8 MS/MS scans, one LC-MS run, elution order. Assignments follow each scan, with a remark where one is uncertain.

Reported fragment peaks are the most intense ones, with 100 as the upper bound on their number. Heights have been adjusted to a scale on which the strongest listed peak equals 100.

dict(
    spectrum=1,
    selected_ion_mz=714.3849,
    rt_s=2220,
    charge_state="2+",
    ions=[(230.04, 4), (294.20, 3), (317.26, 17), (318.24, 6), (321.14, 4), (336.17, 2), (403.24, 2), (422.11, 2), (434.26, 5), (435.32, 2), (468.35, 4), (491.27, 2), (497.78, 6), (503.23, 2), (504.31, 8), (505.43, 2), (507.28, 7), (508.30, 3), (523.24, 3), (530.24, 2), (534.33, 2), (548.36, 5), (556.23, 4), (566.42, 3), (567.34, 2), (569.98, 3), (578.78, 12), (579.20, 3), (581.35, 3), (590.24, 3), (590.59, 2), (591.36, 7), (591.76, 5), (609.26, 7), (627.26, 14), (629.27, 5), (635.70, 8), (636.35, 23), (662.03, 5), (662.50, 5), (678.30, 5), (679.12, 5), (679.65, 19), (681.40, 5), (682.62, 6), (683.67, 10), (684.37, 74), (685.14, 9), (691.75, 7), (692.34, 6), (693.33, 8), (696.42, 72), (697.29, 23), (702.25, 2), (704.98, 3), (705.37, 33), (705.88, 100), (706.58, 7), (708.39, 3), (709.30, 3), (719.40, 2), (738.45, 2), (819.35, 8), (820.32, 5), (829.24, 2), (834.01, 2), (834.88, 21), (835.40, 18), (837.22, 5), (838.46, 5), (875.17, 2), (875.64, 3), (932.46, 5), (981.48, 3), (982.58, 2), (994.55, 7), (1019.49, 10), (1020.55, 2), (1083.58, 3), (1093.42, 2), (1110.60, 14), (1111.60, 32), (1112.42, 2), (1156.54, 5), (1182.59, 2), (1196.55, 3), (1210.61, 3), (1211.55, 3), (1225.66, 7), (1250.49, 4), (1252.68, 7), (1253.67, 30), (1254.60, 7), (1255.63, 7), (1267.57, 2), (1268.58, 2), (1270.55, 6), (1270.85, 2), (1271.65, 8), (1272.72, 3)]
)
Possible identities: {"[TMTpro]-EREYVEAAR with an M+1 precursor": 0.70}
Fragment matches:
- precursor-H2O(2+), 705.37
- y3, 317.26
- b6, 1110.60
- y7-H2O, 819.35
- b8, 1252.68
- b1, 434.26
- y6, 708.39
- b5, 981.48
- b2, 590.24
- b5+i, 982.58
- b3, 719.40

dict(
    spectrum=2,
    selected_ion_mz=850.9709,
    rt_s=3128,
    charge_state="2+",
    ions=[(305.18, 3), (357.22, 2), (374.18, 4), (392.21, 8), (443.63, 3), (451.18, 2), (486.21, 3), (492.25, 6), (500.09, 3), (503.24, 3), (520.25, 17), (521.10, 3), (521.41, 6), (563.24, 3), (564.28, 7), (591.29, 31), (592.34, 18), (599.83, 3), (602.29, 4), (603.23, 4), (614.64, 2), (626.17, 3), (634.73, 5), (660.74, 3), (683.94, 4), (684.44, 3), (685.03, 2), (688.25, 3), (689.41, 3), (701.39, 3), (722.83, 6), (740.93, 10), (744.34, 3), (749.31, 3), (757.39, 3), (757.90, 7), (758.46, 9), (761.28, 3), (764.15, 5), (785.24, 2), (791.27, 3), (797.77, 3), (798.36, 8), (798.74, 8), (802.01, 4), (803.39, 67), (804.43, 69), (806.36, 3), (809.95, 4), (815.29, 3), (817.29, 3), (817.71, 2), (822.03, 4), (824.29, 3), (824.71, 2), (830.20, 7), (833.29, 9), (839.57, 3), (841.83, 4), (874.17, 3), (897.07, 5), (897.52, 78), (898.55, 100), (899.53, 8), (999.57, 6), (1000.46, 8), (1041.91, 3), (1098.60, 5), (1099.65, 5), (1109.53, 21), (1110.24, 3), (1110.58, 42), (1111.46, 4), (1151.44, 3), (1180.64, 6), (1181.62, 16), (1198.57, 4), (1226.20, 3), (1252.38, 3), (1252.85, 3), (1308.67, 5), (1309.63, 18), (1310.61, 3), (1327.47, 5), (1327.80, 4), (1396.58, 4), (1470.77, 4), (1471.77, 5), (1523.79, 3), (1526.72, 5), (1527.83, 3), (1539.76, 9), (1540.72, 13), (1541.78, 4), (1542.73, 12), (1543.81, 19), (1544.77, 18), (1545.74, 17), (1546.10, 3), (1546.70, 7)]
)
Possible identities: {"[TMTpro]-SGAAPDPVVVEQAR with an M+1 precursor": 0.99}
Chemical formula: C67[13C]7H123N19[15N]2O24 | Monoisotopic mass: 1698.9225 Da | Intensity explained: 32% | Organism: Streptomyces formicae
Fragment matches:
- y8, 897.52
- b6, 803.39
- b4, 591.29
- y10, 1109.53
- b11-NH3, 1309.63
- b3, 520.25
- b1, 392.21
- y11, 1180.64
- a3, 492.25
- b8, 999.57
- b9, 1098.60
- y3, 374.18
- y5, 602.29
- y4, 503.24
- b11-NH3+i, 1310.61
- y4-NH3, 486.21
- y6, 701.39
- a4, 563.24
- b3+i, 521.10
- y3-NH3, 357.22

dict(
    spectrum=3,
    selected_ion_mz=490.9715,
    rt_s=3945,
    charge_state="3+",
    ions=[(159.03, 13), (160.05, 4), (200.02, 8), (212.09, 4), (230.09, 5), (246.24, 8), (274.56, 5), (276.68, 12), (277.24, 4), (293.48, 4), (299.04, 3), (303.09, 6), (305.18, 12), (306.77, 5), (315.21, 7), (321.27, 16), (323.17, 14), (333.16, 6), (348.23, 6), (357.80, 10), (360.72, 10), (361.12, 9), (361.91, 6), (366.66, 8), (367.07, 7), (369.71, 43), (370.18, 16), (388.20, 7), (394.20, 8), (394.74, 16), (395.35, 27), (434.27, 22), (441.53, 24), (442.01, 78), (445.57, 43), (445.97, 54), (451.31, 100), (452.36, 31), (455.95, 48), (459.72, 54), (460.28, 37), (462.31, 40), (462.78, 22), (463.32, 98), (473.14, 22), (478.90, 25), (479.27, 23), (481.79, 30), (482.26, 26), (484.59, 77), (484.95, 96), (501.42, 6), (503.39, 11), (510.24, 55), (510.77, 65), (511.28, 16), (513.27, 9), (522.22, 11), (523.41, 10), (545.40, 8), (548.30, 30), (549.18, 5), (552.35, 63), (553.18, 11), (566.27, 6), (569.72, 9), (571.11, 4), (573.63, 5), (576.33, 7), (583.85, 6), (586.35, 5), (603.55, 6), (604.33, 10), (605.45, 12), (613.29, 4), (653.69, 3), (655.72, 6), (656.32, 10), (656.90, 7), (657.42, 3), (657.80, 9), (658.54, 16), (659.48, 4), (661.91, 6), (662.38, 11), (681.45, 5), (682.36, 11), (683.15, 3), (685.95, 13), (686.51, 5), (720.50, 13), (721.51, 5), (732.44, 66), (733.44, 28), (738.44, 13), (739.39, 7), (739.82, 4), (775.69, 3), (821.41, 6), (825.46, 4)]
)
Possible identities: {"[TMTpro]-VVTQWTK[TMTpro] with an M+1 precursor": 0.95}
Chemical formula: C56[13C]14H114N12[15N]4O17 | Monoisotopic mass: 1468.8899 Da | Intensity explained: 29% | Organism: Streptomyces formicae
Fragment matches:
- y1, 451.31
- b4, 732.44
- b6(2+), 510.77
- y2, 552.35
- b5(2+), 459.72
- y3(2+), 369.71
- y1+i, 452.36
- b4+i, 733.44
- y3, 738.44
- immonium W, 159.03
- y3-H2O, 720.50
- y2(2+), 276.68
- b2, 503.39
- y2+i, 553.18
- b3, 604.33
- b4(2+), 366.66
- y3+i, 739.39
- b3-H2O, 586.35

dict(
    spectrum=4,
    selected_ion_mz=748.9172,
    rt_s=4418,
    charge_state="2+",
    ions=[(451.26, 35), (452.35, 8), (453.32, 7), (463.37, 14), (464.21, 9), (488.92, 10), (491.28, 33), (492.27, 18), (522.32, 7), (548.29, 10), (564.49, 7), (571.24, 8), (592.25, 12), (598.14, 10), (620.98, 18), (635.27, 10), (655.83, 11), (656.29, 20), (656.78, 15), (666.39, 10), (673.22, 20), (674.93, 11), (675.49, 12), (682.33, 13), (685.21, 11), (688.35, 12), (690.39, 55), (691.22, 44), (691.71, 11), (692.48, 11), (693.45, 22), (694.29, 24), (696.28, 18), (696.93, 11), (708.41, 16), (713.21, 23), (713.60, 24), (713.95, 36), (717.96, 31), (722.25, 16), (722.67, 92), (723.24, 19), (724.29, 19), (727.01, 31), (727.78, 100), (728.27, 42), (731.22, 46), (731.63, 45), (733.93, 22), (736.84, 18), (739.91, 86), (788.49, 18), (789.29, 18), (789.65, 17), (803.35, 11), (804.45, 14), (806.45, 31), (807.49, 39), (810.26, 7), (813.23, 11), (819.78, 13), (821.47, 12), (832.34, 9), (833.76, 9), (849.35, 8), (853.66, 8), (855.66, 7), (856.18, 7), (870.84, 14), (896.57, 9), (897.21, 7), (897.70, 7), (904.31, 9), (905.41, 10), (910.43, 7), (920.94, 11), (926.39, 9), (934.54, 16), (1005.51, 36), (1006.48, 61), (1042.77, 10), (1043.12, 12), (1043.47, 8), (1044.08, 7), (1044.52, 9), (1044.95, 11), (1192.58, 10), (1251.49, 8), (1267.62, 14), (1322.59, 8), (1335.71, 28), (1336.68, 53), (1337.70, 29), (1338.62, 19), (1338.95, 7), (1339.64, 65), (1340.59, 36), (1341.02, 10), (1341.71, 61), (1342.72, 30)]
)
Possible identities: {"[TMTpro]-WTTIPSPYAR with an M+1 precursor": 0.45}
Fragment matches:
- y6, 690.39
- y9, 1005.51
- b1, 491.28
- b4, 806.45
- b3, 693.45
- b4-H2O, 788.49
- a1, 463.37
- b2, 592.25
- b3-H2O, 675.49
- y7, 803.35
- y8, 904.31
- a2, 564.49

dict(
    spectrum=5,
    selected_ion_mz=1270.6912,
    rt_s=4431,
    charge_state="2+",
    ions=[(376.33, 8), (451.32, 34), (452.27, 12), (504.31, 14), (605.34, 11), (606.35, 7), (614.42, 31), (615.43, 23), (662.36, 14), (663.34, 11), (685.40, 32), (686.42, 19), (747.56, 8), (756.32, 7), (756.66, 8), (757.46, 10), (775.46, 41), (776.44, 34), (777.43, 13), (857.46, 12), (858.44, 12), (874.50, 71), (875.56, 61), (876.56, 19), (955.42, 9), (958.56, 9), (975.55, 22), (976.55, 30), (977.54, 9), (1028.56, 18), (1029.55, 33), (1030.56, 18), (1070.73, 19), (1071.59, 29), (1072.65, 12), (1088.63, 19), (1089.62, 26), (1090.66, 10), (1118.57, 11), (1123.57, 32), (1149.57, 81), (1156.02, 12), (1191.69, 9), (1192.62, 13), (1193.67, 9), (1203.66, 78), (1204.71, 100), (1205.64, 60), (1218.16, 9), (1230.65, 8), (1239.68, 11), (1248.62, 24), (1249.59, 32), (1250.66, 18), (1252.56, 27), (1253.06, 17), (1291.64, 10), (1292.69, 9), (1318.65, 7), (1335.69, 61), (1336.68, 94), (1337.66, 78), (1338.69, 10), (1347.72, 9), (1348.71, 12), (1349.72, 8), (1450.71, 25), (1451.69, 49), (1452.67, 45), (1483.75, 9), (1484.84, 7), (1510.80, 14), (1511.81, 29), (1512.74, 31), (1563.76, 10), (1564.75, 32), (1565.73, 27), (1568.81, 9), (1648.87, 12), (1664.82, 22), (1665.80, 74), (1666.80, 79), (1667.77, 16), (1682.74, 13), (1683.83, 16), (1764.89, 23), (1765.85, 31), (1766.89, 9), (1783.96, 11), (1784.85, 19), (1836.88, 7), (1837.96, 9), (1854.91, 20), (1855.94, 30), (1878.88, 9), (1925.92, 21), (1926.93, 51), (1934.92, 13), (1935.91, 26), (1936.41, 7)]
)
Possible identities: {"[TMTpro]-AQTGLVTLDSGYGN[Deamidated]TAAYK[TMTpro] with an M+1 precursor": 0.90}
Chemical formula: C100[13C]14H181N23[15N]4O37 | Monoisotopic mass: 2538.3463 Da | Intensity explained: 54%
Fragment matches:
- y10, 1336.68
- y13+i, 1666.80
- b9, 1203.66
- y10+i, 1337.66
- y13, 1665.80
- b6, 874.50
- y11, 1451.69
- y11+i, 1452.67
- b5, 775.46
- y1, 451.32
- y7, 1029.55
- y12, 1564.75
- y9, 1249.59
- y3, 685.40
- b15-H2O, 1765.85
- y2, 614.42
- b8-NH3, 1071.59
- y12+i, 1565.73
- y14, 1764.89
- b14-H2O, 1664.82
- b7, 975.55
- b17, 1925.92
- b16, 1854.91
- b8, 1088.63
- b8-H2O, 1070.73
- y7+i, 1030.56
- y9+i, 1250.66
- b14+i, 1683.83
- b4, 662.36
- b12, 1510.80
- b2, 504.31
- b14, 1682.74
- y8, 1192.62
- y16, 1934.92
- y1+i, 452.27
- b8-NH3+i, 1072.65
- y5 or b6-NH3, 857.46
- b15, 1783.96
- b3, 605.34
- b5-H2O, 757.46
- b16-NH3, 1837.96
- b11, 1347.72
- y8+i, 1193.67
- b7-NH3, 958.56
- a5, 747.56
- b1, 376.33
- y4, 756.32
- y10-H2O, 1318.65
- b16-H2O, 1836.88

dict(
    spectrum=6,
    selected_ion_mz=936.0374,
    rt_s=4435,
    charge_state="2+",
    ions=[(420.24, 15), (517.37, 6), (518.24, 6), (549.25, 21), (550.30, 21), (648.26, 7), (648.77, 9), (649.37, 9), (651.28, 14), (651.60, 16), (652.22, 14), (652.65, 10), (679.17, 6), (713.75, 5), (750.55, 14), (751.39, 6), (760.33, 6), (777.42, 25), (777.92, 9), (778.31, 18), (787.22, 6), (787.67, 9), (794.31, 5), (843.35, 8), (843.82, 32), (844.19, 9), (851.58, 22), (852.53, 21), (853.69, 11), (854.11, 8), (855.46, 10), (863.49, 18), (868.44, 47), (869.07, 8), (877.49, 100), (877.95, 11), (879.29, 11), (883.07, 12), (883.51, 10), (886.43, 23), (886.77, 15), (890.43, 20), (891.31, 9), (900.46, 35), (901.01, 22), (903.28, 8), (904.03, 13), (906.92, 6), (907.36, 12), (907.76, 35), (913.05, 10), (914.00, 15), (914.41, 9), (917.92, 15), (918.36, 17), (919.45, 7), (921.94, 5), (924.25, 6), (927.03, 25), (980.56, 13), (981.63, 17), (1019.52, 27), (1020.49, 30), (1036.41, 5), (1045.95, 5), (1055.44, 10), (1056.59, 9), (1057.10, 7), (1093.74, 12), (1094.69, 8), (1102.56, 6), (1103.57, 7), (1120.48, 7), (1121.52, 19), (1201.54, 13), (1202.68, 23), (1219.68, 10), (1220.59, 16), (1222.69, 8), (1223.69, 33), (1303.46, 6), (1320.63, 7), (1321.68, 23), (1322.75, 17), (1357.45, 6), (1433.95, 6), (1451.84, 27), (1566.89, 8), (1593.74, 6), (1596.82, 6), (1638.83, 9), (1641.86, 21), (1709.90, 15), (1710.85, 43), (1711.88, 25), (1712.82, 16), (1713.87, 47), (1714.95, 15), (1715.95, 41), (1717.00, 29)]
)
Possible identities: {"[TMTpro]-DEVELETVTK[TMTpro]V with an M+1 precursor": 0.99}
Chemical formula: C70[13C]14H142N14[15N]4O28 | Monoisotopic mass: 1869.0592 Da | Intensity explained: 28% | Organism: Streptomyces formicae
Fragment matches:
- b10(2+), 877.49
- b6, 1019.52
- b4, 777.42
- y9, 1321.68
- y5, 851.58
- y2, 550.30
- b2, 549.25
- b5, 890.43
- y9+i, 1322.75
- b1, 420.24
- y3, 651.28
- y4, 750.55
- y6, 980.56
- b8-H2O, 1201.54
- y7, 1093.74
- b8, 1219.68
- b5+i, 891.31
- y8, 1222.69
- y7+i, 1094.69
- b3, 648.26
- b7, 1120.48
- b9, 1320.63
- b7-NH3, 1103.57
- b7-H2O, 1102.56
- b4-NH3, 760.33
- y4+i, 751.39

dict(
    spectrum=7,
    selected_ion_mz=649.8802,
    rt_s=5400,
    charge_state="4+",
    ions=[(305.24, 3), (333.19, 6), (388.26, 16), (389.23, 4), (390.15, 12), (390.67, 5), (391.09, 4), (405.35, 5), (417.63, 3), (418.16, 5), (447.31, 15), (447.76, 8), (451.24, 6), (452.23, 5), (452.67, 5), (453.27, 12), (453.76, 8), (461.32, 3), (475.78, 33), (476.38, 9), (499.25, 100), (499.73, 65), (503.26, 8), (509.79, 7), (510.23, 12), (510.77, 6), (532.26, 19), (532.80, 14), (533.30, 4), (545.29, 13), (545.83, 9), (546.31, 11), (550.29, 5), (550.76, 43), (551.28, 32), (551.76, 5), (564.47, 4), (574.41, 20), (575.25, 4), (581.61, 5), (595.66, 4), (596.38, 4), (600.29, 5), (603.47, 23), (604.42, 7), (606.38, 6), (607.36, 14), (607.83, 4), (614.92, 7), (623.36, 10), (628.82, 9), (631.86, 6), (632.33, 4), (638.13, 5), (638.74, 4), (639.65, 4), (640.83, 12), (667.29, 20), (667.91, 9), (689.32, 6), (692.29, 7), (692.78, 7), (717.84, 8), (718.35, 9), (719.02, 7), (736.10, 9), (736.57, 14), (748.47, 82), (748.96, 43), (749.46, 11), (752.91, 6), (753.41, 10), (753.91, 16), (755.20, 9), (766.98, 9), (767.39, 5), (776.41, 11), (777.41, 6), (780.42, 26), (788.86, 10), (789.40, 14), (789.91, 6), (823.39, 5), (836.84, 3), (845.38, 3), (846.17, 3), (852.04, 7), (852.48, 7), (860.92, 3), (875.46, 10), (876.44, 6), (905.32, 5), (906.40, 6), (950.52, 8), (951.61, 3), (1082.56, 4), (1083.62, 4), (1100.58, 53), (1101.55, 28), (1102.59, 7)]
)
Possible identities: {"[TMTpro]-AAFADLGIK[TMTpro]PGAVSWIGGTR with an M+1 precursor": 0.99}
Chemical formula: C107[13C]14H193N27[15N]4O31 | Monoisotopic mass: 2594.4830 Da | Intensity explained: 30% | Organism: Streptomyces formicae
Fragment matches:
- b9(2+), 748.47
- y11, 1100.58
- y11(2+), 550.76
- b7(2+), 475.78
- y11+i, 1101.55
- b5, 780.42
- b2, 447.31
- y4, 390.15
- y7, 776.41
- y8, 875.46
- y12(2+), 766.98
- b7, 950.52
- y5, 503.26
- y6, 689.32
- y7+i, 777.41
- y8+i, 876.44
- y3, 333.19
- b7+i, 951.61

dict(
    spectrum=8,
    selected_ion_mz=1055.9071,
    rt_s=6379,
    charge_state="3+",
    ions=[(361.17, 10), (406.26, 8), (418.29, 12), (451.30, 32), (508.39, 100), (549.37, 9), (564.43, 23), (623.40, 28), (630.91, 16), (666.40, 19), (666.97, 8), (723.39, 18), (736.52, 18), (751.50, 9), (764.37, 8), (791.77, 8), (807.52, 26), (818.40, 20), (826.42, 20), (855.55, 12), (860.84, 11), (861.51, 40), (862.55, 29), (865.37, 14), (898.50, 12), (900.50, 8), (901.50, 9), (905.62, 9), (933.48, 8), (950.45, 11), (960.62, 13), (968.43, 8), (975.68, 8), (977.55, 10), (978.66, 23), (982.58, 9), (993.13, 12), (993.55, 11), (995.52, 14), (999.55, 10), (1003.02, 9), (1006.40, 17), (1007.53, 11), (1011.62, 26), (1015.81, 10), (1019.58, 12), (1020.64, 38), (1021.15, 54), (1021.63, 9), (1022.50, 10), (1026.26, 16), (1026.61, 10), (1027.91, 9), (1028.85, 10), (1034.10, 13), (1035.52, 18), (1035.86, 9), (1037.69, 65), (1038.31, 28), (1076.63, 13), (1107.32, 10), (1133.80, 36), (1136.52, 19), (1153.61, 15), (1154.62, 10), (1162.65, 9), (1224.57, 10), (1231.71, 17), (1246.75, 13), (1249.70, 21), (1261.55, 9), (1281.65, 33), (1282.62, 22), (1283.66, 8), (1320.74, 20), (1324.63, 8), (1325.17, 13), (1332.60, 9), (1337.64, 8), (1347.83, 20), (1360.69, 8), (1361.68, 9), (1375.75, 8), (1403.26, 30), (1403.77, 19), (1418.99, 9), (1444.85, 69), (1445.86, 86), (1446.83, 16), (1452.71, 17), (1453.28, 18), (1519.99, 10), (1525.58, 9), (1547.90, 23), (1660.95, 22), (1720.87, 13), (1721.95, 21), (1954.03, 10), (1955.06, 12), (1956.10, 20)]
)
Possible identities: {"[TMTpro]-LPLGGLNQYALPVGSVGAFTSDWGVVSR with an M+1 precursor": 0.80, "[TMTpro]-LPLGGLN[Deamidated]QYALPVGSVGAFTSDWGVVSR": 0.05}
The extra dalton could be deamidation or an isotope peak.
Organism: Streptomyces formicae
Fragment matches, taking the likeliest candidate:
- b11, 1444.85
- y12, 1281.65
- y12+i, 1282.62
- y7, 818.40
- y10-NH3, 1136.52
- b22(2+) or y24-H2O(2+), 1231.71
- y9, 1006.40
- y10, 1153.61
- y17, 1720.87
- b1, 418.29
- b6, 855.55
- y9+i, 1007.53
- y17(2+), 860.84
- y10+i, 1154.62
- y3, 361.17
- y11, 1224.57
- y8, 905.62
- b23(2+), 1324.63

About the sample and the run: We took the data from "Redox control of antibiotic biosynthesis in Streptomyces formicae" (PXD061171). Sample organism: Streptomyces formicae. Recorded for this sample: material: whole-cell biomass; medium: SFM agar; time: 5 days growth. The proteins were cleaved with trypsin. Peptides were fragmented with CID and the spectra were recorded on Orbitrap Eclipse. The fragment scans are low resolution (about ±0.5 m/z).